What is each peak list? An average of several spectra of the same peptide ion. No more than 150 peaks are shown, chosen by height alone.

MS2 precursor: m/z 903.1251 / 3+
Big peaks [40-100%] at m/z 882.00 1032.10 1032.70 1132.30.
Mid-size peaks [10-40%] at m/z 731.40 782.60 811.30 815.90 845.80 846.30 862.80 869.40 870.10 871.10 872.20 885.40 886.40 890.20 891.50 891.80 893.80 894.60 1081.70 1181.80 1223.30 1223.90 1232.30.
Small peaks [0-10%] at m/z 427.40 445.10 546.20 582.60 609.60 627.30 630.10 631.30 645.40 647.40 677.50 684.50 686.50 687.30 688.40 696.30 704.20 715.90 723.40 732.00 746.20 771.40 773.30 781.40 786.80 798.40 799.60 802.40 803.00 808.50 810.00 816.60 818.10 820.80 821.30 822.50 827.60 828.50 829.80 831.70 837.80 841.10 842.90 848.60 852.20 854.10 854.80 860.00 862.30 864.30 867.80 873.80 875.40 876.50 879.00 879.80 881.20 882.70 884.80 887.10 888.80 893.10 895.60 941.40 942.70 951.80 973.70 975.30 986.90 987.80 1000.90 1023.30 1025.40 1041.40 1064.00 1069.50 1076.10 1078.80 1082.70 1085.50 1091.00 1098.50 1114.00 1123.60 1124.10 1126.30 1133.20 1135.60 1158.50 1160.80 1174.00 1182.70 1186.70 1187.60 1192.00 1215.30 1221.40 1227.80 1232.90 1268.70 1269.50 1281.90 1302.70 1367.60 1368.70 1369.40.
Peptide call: M[Oxidation]PTVTVPQLELDVGLGHEAQAGETAK
Certainty: 0.90
Not ruled out: n/a
Modified residues: oxidation on M1 | Residues the ladder does not order: M1-P2, P7-L9, E10-D12, G14-L15, H17-K26
Explained peaks: 1041.40 is y10, 1098.50 is y11, 1268.70 is y13, 1367.60 is y14, 862.80 is y17 2+, 1032.10 is y20 2+, 1081.70 is y21 2+, 1132.30 is y22 2+, 1181.80 is y23 2+, 1232.30 is y24 2+, 546.20 is b5, 645.40 is b6, 1223.30 is y24-H2O 2+, 815.90 is y24-H2O 3+, 854.10 is y17-H2O 2+ or y25 3+, 1269.50 is y13 13C, 1368.70 is y14 13C

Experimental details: The sample under study is from Rattus norvegicus. The peptide ions were fragmented by CID. Fragment masses are of low resolution, good to about 0.5 m/z.